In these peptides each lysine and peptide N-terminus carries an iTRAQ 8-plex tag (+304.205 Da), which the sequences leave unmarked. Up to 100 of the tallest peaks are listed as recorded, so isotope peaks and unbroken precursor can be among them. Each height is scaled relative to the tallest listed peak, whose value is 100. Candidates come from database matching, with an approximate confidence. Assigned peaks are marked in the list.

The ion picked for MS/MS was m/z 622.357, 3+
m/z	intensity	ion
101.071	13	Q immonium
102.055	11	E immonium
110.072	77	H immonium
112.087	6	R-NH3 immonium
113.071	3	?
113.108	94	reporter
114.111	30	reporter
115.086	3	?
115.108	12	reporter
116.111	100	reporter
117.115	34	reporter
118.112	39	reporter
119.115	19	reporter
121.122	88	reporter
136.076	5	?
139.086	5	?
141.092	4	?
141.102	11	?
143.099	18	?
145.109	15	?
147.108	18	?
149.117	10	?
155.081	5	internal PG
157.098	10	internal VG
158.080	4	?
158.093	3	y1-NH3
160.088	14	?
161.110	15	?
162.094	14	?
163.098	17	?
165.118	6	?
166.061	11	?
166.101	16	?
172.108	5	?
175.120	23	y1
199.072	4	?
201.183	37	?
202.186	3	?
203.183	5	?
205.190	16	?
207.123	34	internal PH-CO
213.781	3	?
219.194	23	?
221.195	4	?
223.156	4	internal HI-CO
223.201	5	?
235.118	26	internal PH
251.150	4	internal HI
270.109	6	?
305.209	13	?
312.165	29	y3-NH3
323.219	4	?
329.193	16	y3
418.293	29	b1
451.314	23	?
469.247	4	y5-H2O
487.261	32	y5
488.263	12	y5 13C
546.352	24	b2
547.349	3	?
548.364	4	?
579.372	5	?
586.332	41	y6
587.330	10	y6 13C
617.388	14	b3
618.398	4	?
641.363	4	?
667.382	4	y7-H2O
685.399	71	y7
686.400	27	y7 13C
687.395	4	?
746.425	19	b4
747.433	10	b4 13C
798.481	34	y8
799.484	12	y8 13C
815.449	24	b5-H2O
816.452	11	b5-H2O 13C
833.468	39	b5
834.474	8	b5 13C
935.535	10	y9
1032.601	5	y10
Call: LQAESPHIVVGTPGR
How sure: high
Lower-ranked matches: none
PTMs: only the fixed ones; Chemical formula: C75[13C]7H137N24[15N]O24; Calculated mass: 1864.0473 Da; Bond coverage: 12 of 14; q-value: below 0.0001; Protein: RNA helicase (A0A3Q1G629); Residues: 145-159; Protein's organism: Acanthochromis polyacanthus; Measured neutral mass: 1864.049 Da

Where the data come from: The sample derives from Acanthochromis polyacanthus. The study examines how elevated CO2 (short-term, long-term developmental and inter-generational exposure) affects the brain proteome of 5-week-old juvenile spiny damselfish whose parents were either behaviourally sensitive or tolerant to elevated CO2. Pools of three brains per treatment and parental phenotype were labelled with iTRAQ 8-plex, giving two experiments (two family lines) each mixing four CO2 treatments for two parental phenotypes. Sample details: material: whole brain; time: juvenile, 5 weeks old; extract: protein, tryptic peptides, SCX fractionated; mixed channels: control and elevated CO2 (short-term, long-term, inter-generational) for sensitive and tolerant parental phenotypes. The peptides come from proteins digested with trypsin. MS instrument: Q Exactive HF.